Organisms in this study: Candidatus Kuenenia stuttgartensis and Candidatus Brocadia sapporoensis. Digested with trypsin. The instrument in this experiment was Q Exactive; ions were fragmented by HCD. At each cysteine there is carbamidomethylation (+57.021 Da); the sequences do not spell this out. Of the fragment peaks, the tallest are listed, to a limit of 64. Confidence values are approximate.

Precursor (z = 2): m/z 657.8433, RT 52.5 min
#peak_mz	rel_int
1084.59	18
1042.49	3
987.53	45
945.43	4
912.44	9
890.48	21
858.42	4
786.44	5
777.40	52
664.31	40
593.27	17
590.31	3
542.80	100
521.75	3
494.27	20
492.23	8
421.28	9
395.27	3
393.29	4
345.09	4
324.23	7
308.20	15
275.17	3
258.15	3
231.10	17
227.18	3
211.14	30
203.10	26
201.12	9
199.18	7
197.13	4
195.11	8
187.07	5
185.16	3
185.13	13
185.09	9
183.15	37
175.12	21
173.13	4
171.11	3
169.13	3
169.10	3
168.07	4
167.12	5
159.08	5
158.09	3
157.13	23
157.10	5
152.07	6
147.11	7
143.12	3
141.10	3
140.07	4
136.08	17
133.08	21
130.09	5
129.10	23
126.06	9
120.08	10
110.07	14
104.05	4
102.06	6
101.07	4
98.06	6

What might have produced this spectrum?
TEPPIIATGMER (0.99)

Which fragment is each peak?
102.06 is immonium E; 104.05 is immonium M; 157.13 is internal-IA-28; 158.09 is y(1)-17; 159.08 is internal-TG; 167.12 is internal-PP-28; 175.12 is y(1); 183.15 is internal-PI-28; 185.13 is internal-IA; 195.11 is internal-PP; 199.18 is internal-II-28; 203.10 is a(2); 211.14 is internal-PI; 227.18 is internal-II; 231.10 is b(2); 308.20 is internal-PPI; 324.23 is internal-PII; 395.27 is internal-PIIA; 421.28 is internal-PPII; 492.23 is y(4); 494.27 is y(9)^2; 542.80 is y(10)^2; 593.27 is y(5); 664.31 is y(6); 777.40 is y(7); 890.48 is y(8); 987.53 is y(9); 1084.59 is y(10)

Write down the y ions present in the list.
y1, y4, y5, y6, y7, y8, y9 and y10.

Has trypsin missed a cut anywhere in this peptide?
Zero missed sites.

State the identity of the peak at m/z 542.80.
The peak at m/z 542.80 is y(10)^2: the last 10 residues (PPIIATGMER), charge 2+.